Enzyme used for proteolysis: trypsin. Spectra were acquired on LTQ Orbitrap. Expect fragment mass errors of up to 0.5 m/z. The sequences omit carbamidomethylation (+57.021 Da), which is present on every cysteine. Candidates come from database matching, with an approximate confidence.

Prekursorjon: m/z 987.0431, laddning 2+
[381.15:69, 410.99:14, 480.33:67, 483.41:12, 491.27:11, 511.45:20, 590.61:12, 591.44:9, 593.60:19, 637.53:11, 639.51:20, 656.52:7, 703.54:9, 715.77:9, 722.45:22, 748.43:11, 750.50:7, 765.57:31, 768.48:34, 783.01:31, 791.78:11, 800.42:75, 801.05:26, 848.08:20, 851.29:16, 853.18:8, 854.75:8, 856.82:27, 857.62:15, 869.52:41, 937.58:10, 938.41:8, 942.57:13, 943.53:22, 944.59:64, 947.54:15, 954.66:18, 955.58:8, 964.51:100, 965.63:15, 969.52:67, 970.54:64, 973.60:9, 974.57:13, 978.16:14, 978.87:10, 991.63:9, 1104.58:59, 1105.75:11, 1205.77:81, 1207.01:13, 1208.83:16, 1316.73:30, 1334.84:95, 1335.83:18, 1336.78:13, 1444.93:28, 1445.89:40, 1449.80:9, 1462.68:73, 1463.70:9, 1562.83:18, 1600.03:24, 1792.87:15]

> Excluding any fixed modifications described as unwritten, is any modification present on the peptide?
Yes. To be listed: a heavy SILAC label on R16.

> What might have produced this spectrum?
1. FLLHQETLPEQLLTER[+6.0201], 0.99

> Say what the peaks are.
{"483.41": "a4", "511.45": "b4", "637.53": "y5", "639.51": "b5", "748.43": "y6-NH3", "750.50": "b6-H2O", "765.57": "y6", "768.48": "b6", "800.42": "y13++", "848.08": "y14-H2O++", "869.52": "b7", "954.66": "a8", "964.51": "b8-H2O", "973.60": "y8-H2O", "974.57": "y8-NH3", "978.16": "parent-H2O++", "991.63": "y8", "1104.58": "y9", "1105.75": "y9 13C", "1205.77": "y10", "1208.83": "b10", "1334.84": "y11", "1335.83": "y11 13C", "1336.78": "b11", "1444.93": "y12-H2O", "1449.80": "b12", "1462.68": "y12", "1463.70": "y12 13C", "1562.83": "b13", "1600.03": "y13"}

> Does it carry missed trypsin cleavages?
No, none.

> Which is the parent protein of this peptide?
Nuclear pore complex protein Nup133 (Nup133, Q8R0G9), residues 1000 to 1015.

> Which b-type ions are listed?
b4, b5, b6, b7, b10, b11, b12 and b13.